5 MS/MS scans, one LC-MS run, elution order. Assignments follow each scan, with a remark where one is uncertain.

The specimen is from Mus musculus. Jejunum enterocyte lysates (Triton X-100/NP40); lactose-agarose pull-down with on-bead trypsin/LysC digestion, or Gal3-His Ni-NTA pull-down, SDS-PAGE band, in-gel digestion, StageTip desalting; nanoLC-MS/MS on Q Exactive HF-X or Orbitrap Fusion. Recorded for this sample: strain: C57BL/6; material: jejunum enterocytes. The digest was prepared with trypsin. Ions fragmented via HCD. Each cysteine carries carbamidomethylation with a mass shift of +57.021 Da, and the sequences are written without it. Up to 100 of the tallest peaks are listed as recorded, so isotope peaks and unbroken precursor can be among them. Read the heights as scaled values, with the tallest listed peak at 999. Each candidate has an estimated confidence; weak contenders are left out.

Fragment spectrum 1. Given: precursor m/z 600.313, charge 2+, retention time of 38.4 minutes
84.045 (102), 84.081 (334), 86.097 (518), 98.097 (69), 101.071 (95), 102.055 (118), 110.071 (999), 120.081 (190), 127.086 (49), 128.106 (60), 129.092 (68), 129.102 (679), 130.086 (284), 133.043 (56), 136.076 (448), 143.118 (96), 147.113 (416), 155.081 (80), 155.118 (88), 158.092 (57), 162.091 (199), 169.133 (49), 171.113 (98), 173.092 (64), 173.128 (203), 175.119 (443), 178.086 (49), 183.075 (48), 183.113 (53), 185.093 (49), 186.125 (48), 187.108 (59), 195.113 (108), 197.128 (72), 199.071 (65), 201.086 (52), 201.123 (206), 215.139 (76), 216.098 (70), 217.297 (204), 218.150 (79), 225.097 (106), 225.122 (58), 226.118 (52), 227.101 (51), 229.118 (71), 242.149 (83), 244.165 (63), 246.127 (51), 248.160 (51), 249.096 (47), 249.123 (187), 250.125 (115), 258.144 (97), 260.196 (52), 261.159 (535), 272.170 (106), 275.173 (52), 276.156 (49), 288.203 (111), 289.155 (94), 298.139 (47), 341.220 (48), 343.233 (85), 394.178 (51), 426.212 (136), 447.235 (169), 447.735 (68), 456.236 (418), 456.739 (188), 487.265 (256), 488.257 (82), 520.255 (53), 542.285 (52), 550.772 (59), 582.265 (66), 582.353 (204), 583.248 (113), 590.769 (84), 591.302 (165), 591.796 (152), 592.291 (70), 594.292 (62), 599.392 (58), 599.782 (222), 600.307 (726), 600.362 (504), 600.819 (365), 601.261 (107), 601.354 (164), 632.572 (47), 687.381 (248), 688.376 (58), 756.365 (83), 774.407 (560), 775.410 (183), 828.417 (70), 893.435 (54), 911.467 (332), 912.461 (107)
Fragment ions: 175.119 [y1], 487.265 [y5], 687.381 [y7], 774.407 [y8], 911.467 [y9], 456.236 [y9(2+)], 289.155 [b2], 426.212 [b3], 158.092 [y1-NH3], 447.235 [y9-H2O(2+)], 582.265 [b5-H2O], 98.097 [a1], 261.159 [a2], 591.302 [p-H2O(2+)], 591.796 [p-NH3(2+)], 600.307 [p(2+)], 173.128 [internal-SL-CO], 183.113 [internal-SL-H2O], 201.123 [internal-SL], 216.098 [internal-ASG], 225.097 [internal-HS], 86.097 [Imm-L/I], 110.071 [Imm-H], 136.076 [Imm-Y], 447.735 [y9-H2O(2+) isotope], 456.739 [y9(2+) isotope], 775.410 [y8 isotope]
Candidate peptides:
  (+26)-VYHSSLPASGR, 80%

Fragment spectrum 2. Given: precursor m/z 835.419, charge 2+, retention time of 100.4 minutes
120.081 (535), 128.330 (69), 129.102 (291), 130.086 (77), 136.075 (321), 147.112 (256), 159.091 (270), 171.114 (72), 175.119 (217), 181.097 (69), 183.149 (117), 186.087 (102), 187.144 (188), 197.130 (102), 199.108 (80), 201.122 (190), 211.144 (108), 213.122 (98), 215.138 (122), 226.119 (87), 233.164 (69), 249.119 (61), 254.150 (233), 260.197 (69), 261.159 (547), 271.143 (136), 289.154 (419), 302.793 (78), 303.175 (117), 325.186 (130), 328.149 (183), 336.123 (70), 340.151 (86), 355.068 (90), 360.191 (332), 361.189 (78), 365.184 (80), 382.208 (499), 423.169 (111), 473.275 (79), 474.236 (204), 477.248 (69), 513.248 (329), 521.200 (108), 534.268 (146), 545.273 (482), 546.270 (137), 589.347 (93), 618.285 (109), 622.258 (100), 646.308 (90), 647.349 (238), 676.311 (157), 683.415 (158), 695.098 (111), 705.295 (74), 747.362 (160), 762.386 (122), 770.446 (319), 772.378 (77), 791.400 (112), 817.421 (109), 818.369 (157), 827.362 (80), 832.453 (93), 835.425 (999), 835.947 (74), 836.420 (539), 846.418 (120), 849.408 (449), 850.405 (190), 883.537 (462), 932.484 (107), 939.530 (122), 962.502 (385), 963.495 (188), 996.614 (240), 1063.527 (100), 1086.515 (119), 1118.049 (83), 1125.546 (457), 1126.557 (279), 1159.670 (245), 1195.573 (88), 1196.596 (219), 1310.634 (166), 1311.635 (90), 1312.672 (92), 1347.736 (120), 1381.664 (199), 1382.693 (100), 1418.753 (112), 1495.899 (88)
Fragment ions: 147.112 [y1], 260.197 [y2], 477.248 [y4], 534.268 [y5], 647.349 [y6], 762.386 [y7], 849.408 [y8], 962.502 [y9], 1125.546 [y10], 1196.596 [y11], 1310.634 [y12], 1381.664 [y13], 289.154 [b2], 360.191 [b3], 474.236 [b4], 545.273 [b5], 129.102 [y1-H2O], 130.086 [y1-NH3], 271.143 [b2-H2O], 261.159 [a2], 120.081 [Imm-F], 136.075 [Imm-Y], 850.405 [y8 isotope], 1126.557 [y10 isotope], 1311.635 [y12 isotope]
Candidate peptides:
  (ac)-VFANAYLSDLGGCIK, 90%

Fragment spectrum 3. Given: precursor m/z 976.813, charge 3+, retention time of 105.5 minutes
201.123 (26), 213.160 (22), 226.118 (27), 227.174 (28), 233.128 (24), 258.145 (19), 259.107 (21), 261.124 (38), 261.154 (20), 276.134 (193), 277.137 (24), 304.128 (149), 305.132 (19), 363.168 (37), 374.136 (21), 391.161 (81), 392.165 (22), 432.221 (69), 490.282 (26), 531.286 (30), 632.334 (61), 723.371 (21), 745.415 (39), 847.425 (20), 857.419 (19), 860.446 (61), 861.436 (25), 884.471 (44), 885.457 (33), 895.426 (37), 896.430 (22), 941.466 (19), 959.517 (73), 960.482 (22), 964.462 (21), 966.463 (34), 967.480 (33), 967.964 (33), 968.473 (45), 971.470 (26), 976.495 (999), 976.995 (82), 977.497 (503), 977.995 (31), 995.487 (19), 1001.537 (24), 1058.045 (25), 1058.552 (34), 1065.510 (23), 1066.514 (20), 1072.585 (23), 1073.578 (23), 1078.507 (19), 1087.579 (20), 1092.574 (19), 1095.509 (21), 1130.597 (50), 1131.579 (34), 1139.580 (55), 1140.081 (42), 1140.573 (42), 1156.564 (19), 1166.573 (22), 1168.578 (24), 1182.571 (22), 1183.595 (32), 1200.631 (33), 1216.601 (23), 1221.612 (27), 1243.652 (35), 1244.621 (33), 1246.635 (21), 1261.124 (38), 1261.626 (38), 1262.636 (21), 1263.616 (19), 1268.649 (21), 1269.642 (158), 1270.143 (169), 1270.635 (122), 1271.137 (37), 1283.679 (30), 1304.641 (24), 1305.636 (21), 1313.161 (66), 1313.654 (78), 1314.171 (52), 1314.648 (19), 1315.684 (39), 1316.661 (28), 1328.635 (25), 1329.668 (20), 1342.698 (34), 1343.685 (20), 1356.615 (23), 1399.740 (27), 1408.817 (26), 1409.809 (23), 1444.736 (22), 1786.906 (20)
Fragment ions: 261.154 [y2], 432.221 [y4], 531.286 [y5], 632.334 [y6], 745.415 [y7], 860.446 [y8], 959.517 [y9], 1072.585 [y10], 1315.684 [y12], 1786.906 [y16], 1058.045 [y19(2+)], 1139.580 [y20(2+)], 1269.642 [y22(2+)], 1313.161 [y23(2+)], 304.128 [b2], 391.161 [b3], 885.457 [y16-NH3(2+)], 1261.124 [y22-NH3(2+)], 1304.641 [y23-NH3(2+)], 374.136 [b3-NH3], 276.134 [a2], 363.168 [a3], 201.123 [internal-TV], 213.160 [internal-IV], 233.128 [internal-PY-CO], 258.145 [internal-TVG], 261.124 [internal-PY], 277.137 [a2 isotope], 305.132 [b2 isotope], 392.165 [b3 isotope], 1058.552 [y19(2+) isotope], 1140.081 [y20(2+) isotope], 1140.573 [y20(2+) 2nd isotope], 1261.626 [y22-NH3(2+) isotope], 1270.143 [y22(2+) isotope], 1270.635 [y22(2+) 2nd isotope], 1271.137 [y22(2+) 3rd isotope], 1313.654 [y23(2+) isotope]
Candidate peptides:
  (+26)-NYSPYYNTIDDLKDQIVDLTVGNNK, 85%

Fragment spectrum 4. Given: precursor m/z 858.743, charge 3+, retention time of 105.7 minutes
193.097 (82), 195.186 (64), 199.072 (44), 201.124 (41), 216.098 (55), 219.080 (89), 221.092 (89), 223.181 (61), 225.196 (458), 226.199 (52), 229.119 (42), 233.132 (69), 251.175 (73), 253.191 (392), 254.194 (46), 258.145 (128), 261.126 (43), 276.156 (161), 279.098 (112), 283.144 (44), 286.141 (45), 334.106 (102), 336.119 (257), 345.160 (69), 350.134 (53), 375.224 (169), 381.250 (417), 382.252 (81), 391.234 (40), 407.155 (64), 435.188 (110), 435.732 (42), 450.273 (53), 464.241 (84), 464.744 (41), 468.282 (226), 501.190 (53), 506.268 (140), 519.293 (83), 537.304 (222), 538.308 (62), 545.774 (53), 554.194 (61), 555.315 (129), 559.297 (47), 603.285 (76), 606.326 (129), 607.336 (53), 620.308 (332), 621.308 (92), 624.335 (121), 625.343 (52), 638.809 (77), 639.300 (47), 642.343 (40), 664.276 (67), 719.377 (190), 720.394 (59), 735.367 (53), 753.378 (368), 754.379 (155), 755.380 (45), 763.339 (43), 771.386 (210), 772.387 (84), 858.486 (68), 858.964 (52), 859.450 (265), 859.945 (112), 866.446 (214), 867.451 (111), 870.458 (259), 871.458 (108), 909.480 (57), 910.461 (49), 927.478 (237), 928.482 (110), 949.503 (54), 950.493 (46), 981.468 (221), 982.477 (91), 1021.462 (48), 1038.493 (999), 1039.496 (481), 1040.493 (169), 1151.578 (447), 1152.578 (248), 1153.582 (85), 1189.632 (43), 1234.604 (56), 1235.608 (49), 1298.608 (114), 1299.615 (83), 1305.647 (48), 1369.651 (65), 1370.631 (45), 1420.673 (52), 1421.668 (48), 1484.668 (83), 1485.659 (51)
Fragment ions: 276.156 [y2], 375.224 [y3], 506.268 [y4], 620.308 [y5], 719.377 [y6], 866.446 [y7], 981.468 [y8], 1038.493 [y9], 1151.578 [y10], 1298.608 [y11], 1369.651 [y12], 1484.668 [y13], 253.191 [b2], 381.250 [b3], 468.282 [b4], 555.315 [b5], 642.343 [b6], 771.386 [b7], 870.458 [b8], 927.478 [b9], 258.145 [y2-H2O], 603.285 [y5-NH3], 1021.462 [y9-NH3], 1305.647 [y12-CH4SO], 1420.673 [y13-CH4SO], 450.273 [b4-H2O], 537.304 [b5-H2O], 624.335 [b6-H2O], 753.378 [b7-H2O], 910.461 [b9-NH3], 225.196 [a2], 193.097 [internal-GY-CO], 201.124 [internal-EV-CO], 216.098 [internal-QS], 219.080 [internal-AM(ox)], 221.092 [internal-GY], 229.119 [internal-EV], 233.132 [internal-M(ox)L-CO], 261.126 [internal-M(ox)L], 279.098 [internal-YD], 286.141 [internal-EVG], 334.106 [internal-DAM(ox)], 336.119 [internal-GYD], 345.160 [internal-VNM], 350.134 [internal-YDA], 407.155 [internal-GYDA], 435.188 [internal-VGYD], 226.199 [a2 isotope], 254.194 [b2 isotope], 382.252 [b3 isotope], 538.308 [b5-H2O isotope], 621.308 [y5 isotope], 625.343 [b6-H2O isotope], 754.379 [b7-H2O isotope], 755.380 [b7-H2O 2nd isotope], 772.387 [b7 isotope], 867.451 [y7 isotope], 871.458 [b8 isotope], 928.482 [b9 isotope], 982.477 [y8 isotope], 1039.496 [y9 isotope], 1040.493 [y9 2nd isotope], 1152.578 [y10 isotope], 1153.582 [y10 2nd isotope], 1299.615 [y11 isotope], 1421.668 [y13-CH4SO isotope], 1485.659 [y13 isotope]
Candidate peptides:
  (+26)-ILQSSSEVGYDAM(ox)LGDFVNMVEK, 90%

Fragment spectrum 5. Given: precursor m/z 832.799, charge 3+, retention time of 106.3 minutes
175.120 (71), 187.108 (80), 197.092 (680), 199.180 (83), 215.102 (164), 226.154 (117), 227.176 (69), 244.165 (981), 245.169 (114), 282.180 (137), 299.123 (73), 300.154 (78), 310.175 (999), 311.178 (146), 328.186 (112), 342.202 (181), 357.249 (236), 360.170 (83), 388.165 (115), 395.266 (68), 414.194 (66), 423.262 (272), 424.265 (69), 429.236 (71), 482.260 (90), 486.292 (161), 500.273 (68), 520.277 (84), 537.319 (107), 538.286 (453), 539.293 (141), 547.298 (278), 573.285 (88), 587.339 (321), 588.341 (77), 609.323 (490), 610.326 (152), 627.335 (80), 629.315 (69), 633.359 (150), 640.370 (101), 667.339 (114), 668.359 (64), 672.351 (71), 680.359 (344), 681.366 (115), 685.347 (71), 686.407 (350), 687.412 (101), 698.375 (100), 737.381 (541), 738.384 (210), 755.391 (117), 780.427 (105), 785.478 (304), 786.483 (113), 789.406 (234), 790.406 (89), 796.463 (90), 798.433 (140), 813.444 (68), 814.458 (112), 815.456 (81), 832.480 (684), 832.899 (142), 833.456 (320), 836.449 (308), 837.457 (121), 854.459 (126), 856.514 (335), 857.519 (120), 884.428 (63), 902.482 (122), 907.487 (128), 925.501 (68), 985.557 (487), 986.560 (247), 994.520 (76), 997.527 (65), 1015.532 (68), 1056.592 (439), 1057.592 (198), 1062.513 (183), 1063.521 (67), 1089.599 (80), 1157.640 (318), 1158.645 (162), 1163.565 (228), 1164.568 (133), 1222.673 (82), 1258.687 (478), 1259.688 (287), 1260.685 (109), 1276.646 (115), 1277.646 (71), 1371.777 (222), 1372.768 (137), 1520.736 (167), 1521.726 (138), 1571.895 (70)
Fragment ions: 244.165 [y2], 357.249 [y3], 486.292 [y4], 587.339 [y5], 686.407 [y6], 785.478 [y7], 856.514 [y8], 985.557 [y9], 1056.592 [y10], 1157.640 [y11], 1258.687 [y12], 1371.777 [y13], 1571.895 [y15], 215.102 [b2], 328.186 [b3], 627.335 [b6], 698.375 [b7], 755.391 [b8], 854.459 [b9], 925.501 [b10], 226.154 [y2-H2O], 197.092 [b2-H2O], 310.175 [b3-H2O], 423.262 [b4-H2O], 538.286 [b5-H2O], 609.323 [b6-H2O], 680.359 [b7-H2O], 737.381 [b8-H2O], 836.449 [b9-H2O], 907.487 [b10-H2O], 994.520 [b11-H2O], 187.108 [a2], 199.180 [internal-LL-CO], 227.176 [internal-LL], 300.154 [internal-LDA], 342.202 [internal-LLD], 429.236 [internal-VVTE], 245.169 [y2 isotope], 311.178 [b3-H2O isotope], 424.265 [b4-H2O isotope], 539.293 [b5-H2O isotope], 588.341 [y5 isotope], 610.326 [b6-H2O isotope], 681.366 [b7-H2O isotope], 687.412 [y6 isotope], 738.384 [b8-H2O isotope], 786.483 [y7 isotope], 837.457 [b9-H2O isotope], 857.519 [y8 isotope], 986.560 [y9 isotope], 1057.592 [y10 isotope], 1158.645 [y11 isotope], 1259.688 [y12 isotope], 1260.685 [y12 2nd isotope]
Candidate peptides:
  (ac)-TALLDAAGVASLLTTAEAVVTEIPK, 65%